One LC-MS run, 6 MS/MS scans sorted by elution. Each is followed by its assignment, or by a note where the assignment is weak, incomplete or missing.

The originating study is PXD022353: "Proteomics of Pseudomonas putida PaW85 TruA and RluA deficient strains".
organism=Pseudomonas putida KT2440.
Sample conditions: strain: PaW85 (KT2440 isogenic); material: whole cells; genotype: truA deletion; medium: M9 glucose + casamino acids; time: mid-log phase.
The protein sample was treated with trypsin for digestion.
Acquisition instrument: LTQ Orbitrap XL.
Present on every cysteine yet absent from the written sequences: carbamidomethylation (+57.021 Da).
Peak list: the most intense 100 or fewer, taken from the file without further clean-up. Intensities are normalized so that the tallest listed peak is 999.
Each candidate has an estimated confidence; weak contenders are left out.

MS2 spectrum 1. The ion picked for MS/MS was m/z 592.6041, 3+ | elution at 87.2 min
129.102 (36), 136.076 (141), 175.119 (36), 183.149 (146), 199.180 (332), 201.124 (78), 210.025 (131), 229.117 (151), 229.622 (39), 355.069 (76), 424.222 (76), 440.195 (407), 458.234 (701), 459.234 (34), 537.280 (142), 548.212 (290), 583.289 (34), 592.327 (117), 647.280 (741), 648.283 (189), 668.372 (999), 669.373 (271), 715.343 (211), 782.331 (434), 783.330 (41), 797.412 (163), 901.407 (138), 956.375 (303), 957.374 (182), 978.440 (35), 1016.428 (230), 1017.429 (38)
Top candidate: RM[Oxidation]DEVIDGEYQNYK, probable, 90%
Annotated peaks: y1-H2O+ at 129.102, imm. Y at 136.076, y3+ at 424.222, b4+ at 548.212, b5+ at 647.280, b5+ iso1 at 648.283, y5+ at 715.343, y7+ at 901.407, y8+ at 1016.428, y8+ iso1 at 1017.429

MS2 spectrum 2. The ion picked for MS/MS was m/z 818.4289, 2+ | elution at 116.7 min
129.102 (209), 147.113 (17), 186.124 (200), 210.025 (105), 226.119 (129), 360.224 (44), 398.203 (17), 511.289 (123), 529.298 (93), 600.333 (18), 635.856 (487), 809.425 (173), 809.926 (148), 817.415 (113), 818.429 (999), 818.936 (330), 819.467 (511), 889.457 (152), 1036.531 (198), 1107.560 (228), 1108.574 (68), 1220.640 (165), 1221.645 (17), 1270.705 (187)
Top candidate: ETGKLAFAGGCALNVK, probable, 90%
Annotated peaks: y1-H2O+ at 129.102, y1+ at 147.113, internal GK at 186.124, y3+ at 360.224, b4-H2O+ at 398.203, b5-H2O+ at 511.289, b5+ at 529.298, b6+ at 600.333, parent-H2O++ at 809.425, parent-H2O++ iso1 at 809.926, parent++ at 818.429, parent++ iso1 at 818.936, y9+ at 889.457, y10+ at 1036.531, y11+ at 1107.560, y12+ at 1220.640, y12+ iso1 at 1221.645

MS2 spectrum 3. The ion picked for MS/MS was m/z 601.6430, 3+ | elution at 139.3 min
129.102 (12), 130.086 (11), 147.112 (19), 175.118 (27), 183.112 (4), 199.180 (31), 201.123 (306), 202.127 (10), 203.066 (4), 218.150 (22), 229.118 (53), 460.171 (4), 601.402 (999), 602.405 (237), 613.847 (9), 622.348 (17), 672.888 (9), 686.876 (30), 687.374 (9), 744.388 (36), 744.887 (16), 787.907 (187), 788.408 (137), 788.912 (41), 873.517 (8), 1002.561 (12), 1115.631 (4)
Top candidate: DLSDEQIETLRGEVAK, confident, 99%
Annotated peaks: y1-H2O+ at 129.102, y1-NH3+ at 130.086, y1+ at 147.112, a2+ at 201.123, a2+ iso1 at 202.127, internal SD at 203.066, y2+ at 218.150, b2+ at 229.118, internal SDEQ at 460.171, y11-NH3++ at 613.847, y11++ at 622.348, y12++ at 686.876, y12++ iso1 at 687.374, y13++ at 744.388, y13++ iso1 at 744.887, y14++ at 787.907, y14++ iso1 at 788.408, y14++ iso2 at 788.912, y8+ at 873.517, y9+ at 1002.561, y10+ at 1115.631

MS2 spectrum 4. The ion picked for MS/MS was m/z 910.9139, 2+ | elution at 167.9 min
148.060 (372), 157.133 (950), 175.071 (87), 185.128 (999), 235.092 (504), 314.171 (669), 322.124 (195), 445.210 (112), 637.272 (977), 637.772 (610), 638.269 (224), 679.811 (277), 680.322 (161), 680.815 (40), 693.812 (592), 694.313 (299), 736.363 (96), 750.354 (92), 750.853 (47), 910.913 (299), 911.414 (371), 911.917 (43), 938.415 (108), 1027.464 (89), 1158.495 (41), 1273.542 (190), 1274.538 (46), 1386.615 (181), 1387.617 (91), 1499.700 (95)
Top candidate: ALEMMDKHAMDLLSSE, confident, 99%
Annotated peaks: y1+ at 148.060, a2+ at 157.133, internal SS at 175.071, b2+ at 185.128, y2+ at 235.092, b3+ at 314.171, y3+ at 322.124, b4+ at 445.210, b11++ at 637.272, b11++ iso1 at 637.772, b11++ iso2 at 638.269, y12-H2O++ at 679.811, b12++ at 693.812, b12++ iso1 at 694.313, b13++ at 750.354, b13++ iso1 at 750.853, parent++ at 910.913, parent++ iso1 at 911.414, parent++ iso2 at 911.917, b8-H2O+ at 938.415, b9+ at 1027.464, b11+ at 1273.542, b11+ iso1 at 1274.538, b12+ at 1386.615, b12+ iso1 at 1387.617, b13+ at 1499.700

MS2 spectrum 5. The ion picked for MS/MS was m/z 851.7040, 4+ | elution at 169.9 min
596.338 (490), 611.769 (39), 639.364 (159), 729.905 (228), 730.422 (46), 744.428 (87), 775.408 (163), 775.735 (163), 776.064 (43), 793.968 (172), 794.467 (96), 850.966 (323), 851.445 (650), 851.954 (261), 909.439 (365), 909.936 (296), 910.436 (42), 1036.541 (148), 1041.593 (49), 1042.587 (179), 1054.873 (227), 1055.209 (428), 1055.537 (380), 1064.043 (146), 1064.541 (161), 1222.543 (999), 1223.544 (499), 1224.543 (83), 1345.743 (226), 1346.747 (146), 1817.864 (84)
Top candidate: IKGSVLVLHGASDPLVPKEQLPAFEDEMNAAK, possible, 60%; alternatively anything else, possible, 40%
Annotated peaks: internal PKEQL at 596.338, y11++ at 611.769, b13++ at 639.364, b15++ at 744.428, b16++ at 793.968, b16++ iso1 at 794.467, y16++ at 909.439, y16++ iso1 at 909.936, y16++ iso2 at 910.436, y30+++ at 1054.873, y30+++ iso1 at 1055.209, y30+++ iso2 at 1055.537, y19++ at 1064.043, y19++ iso1 at 1064.541, y11+ at 1222.543, y11+ iso1 at 1223.544, y11+ iso2 at 1224.543, y16+ at 1817.864

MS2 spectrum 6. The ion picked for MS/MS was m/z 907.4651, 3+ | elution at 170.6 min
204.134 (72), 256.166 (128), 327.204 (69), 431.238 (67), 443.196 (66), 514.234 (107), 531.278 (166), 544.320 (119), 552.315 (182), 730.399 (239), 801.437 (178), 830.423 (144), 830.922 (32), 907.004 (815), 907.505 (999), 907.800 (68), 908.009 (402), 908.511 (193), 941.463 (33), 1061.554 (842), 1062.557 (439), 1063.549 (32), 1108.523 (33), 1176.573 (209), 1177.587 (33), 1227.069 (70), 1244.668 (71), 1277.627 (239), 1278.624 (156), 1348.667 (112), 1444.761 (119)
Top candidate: PTKPQPPIAQADQATDPYAWLQQR, probable, 90%
Annotated peaks: b3+ at 327.204, y3+ at 431.238, y8++ at 531.278, y4+ at 544.320, b5+ at 552.315, y5+ at 730.399, y6+ at 801.437, b16++ at 830.423, b16++ iso1 at 830.922, y8+ at 1061.554, y8+ iso1 at 1062.557, y9+ at 1176.573, b12+ at 1244.668, y10+ at 1277.627, y10+ iso1 at 1278.624, y11+ at 1348.667